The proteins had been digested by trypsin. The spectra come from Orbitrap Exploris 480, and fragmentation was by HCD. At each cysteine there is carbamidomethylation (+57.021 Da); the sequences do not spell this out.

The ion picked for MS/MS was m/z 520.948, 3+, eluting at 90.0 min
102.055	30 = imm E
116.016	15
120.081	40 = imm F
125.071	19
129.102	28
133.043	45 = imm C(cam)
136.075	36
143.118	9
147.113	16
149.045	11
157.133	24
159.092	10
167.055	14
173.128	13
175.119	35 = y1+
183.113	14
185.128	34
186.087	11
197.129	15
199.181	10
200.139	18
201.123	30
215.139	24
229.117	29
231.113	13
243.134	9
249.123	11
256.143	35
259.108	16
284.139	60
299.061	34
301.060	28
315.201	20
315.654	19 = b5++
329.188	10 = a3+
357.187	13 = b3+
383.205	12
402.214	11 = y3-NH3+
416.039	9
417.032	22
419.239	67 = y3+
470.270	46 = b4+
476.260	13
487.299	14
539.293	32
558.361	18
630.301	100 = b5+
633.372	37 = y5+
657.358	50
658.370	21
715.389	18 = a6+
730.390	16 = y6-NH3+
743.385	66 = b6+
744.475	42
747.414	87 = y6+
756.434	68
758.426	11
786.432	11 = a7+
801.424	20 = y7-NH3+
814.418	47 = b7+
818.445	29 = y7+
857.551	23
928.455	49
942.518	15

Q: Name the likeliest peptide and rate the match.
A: RAEICLANITPFR, very high, 99%

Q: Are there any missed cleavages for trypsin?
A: 1, located after R1.

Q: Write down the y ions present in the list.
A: y1, y3, y5, y6 and y7.